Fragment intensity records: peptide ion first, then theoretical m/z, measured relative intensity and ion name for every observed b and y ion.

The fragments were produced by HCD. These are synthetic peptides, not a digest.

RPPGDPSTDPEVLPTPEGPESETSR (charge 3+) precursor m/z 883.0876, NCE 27
175.119	1	y1
254.161	2	b2
262.151	1	y2
363.199	2	y3
403.188	1	y7(2+)
431.699	1	y8(2+)
462.215	5	b9(2+)
492.241	1	y4
510.741	6	b10(2+)
523.262	19	b5
544.746	83	y10(2+)
575.262	50	b11(2+)
579.273	3	y5
595.270	6	y11(2+)
624.796	67	b12(2+)
643.797	64	y12(2+)
681.338	44	b13(2+)
700.339	23	y13(2+)
707.347	2	b7
729.865	4	b14(2+)
749.873	1	y14(2+)
780.389	5	b15(2+)
805.369	7	y7
808.395	3	b8
862.390	16	y8
862.921	2	y16(2+)
893.436	1	b17(2+)
923.422	35	b9
991.433	4	y9
1020.474	1	b10
1063.000	1	y20(2+)
1088.485	43	y10
1149.517	30	b11
1189.533	7	y11
1197.551	3	y23(2+)
1248.585	26	b12
1286.586	100	y12
1361.670	45	b13
1399.670	7	y13
1498.738	1	y14
1559.770	4	b15

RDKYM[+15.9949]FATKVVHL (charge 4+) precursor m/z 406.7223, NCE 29
132.102	42	y1
200.619	2	b3(2+)
234.152	11	y4(2+)
269.161	100	y2
272.135	19	b2
282.150	11	b4(2+)
298.200	5	y5(2+)
348.724	4	y6(2+)
355.668	6	b5(2+)
368.229	61	y3
384.242	4	y7(2+)
400.230	29	b3
419.553	17	b10(3+)
429.202	15	b6(2+)
452.576	8	b11(3+)
457.777	7	y8(2+)
464.721	20	b7(2+)
467.298	57	y4
498.262	59	b12(3+)
515.245	10	b8(2+)
531.294	5	y9(2+)
563.294	8	b4
579.292	16	b9(2+)
595.393	11	y5
628.826	10	b10(2+)
678.361	3	b11(2+)
696.440	3	y6
710.329	5	b5
767.477	3	y7
928.435	5	b7
1029.482	4	b8

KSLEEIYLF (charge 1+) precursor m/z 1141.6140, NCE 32
216.134	8	b2
279.170	6	y2
329.218	15	b3
458.261	30	b4
587.304	84	b5
700.388	100	b6
863.451	77	b7
976.535	39	b8

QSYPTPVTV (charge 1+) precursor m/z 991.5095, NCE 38
118.086	3	y1
216.098	43	b2
219.134	100	y2
318.202	9	y3
379.161	48	b3
415.255	83	y4
476.214	6	b4
516.303	11	y5
613.356	7	y6

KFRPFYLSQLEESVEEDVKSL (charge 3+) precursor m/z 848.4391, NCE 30
132.102	23	y1
219.134	42	y2
347.229	100	y3
420.232	9	b6(2+)
432.272	25	b3
446.297	36	y4
476.774	39	b7(2+)
520.290	25	b8(2+)
561.324	32	y5
584.319	99	b9(2+)
640.861	88	b10(2+)
690.367	32	y6
705.382	95	b11(2+)
769.904	49	b12(2+)
813.420	40	b13(2+)
819.409	70	y7
839.456	38	b6
862.954	10	b14(2+)
918.478	32	y8
927.475	13	b15(2+)
952.540	40	b7
991.997	10	b16(2+)
1005.510	55	y9
1039.572	27	b8
1049.510	54	b17(2+)
1099.044	27	b18(2+)
1134.552	44	y10
1134.573	44	y19(2+)
1163.092	11	b19(2+)
1167.631	38	b9
1263.595	41	y11
1376.679	17	y12

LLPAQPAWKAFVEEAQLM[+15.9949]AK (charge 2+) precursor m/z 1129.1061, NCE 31
218.150	35	y2
227.175	78	b2
324.228	22	b3
365.185	94	y3
395.265	42	b4
478.269	87	y4
523.324	83	b5
606.328	42	y5
677.365	39	y6
826.446	33	b15(2+)
867.948	33	y15(2+)
935.450	28	y8
1016.022	83	y18(2+)
1034.519	47	y9
1181.587	67	y10
1252.624	100	y11
1380.719	48	y12
1734.888	67	y15

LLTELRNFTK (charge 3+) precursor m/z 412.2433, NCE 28
147.113	19	y1
227.175	9	b2
248.160	5	y2
389.732	10	y6(2+)
454.253	5	y7(2+)
504.777	100	y8(2+)
561.319	52	y9(2+)
907.500	3	y7

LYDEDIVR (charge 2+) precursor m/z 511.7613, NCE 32
175.119	9	y1
274.187	3	y2
277.155	7	b2
387.271	11	y3
392.182	3	b3
455.219	1	y7(2+)
502.298	11	y4
631.341	20	y5
636.251	1	b5
746.368	100	y6
749.335	1	b6
909.431	38	y7

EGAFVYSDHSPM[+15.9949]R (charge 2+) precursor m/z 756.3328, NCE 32
175.119	13	y1
187.071	26	b2
258.108	100	b3
322.154	5	y2
379.666	1	y6(2+)
405.177	50	b4
419.207	28	y3
423.182	7	y7(2+)
504.245	16	b5
504.714	32	y8(2+)
506.239	28	y4
554.248	19	y9(2+)
627.782	21	y10(2+)
643.298	41	y5
663.301	6	y11(2+)
667.309	4	b6
691.812	6	y12(2+)
754.341	2	b7
758.325	15	y6
845.357	46	y7
869.368	2	b8
1006.427	4	b9
1008.420	76	y8
1093.458	6	b10
1107.489	25	y9
1254.557	5	y10
1337.547	1	b12

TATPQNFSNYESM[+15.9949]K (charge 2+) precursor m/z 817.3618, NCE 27
147.113	1	y1
173.092	10	b2
274.140	6	b3
294.148	2	y2
381.180	6	y3
499.251	1	b5
510.223	3	y4
613.294	1	b6
632.269	2	y10(2+)
673.286	3	y5
680.796	100	y11(2+)
731.319	26	y12(2+)
760.362	1	b7
787.329	2	y6
874.361	11	y7
1021.430	6	y8
1124.501	1	b10
1135.472	13	y9
1263.531	3	y10
1360.584	17	y11
1461.631	1	y12